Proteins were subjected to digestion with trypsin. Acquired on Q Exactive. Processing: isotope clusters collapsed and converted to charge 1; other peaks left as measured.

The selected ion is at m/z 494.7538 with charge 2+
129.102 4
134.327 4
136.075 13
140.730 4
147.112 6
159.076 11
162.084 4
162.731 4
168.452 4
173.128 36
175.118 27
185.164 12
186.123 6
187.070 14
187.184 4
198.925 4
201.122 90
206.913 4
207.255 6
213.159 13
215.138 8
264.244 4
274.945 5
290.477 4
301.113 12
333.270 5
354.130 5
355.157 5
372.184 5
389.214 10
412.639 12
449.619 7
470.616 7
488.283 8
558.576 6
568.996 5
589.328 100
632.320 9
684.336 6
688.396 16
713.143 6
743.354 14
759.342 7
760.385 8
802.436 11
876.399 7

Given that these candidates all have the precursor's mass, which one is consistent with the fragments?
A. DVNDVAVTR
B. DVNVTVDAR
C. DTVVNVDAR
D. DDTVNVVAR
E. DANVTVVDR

E = DANVTVVDR.

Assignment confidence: 90%
Marked peaks: 159.08: a2; 175.12: y1; 187.07: b2; 301.11: b3; 372.18: y3-NH3; 389.21: y3; 488.28: y4; 589.33: y5; 688.40: y6; 802.44: y7